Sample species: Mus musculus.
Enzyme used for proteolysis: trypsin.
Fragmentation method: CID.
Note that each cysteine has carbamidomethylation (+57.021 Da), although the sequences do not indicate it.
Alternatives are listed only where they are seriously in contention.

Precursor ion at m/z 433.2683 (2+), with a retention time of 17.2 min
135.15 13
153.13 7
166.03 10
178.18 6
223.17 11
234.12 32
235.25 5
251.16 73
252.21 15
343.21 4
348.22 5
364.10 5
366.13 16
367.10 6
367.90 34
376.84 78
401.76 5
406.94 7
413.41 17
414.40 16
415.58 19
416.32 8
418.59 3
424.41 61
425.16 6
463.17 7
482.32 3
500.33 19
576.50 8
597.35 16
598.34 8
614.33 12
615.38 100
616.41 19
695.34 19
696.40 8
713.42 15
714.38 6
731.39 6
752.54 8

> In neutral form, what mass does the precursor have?
Result 864.522 Da; calc: (m/z − 1.00728) × 2.

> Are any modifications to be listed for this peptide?
Yes, the peptide carries a heavy SILAC label on K5 and a heavy SILAC label on K7.

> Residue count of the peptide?
It has 7 residues.

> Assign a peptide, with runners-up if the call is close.
- IHDNK(+6.02)VK(+6.02) (confidence 99%)

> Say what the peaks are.
y5+	615.38
b6+	713.42
y2+	252.21
b5+	614.33
b6-NH3+	696.40
y5-NH3+	598.34

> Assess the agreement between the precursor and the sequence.
Computed m/z 433.2683, giving 0.0 ppm error.

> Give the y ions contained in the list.
y2 and y5.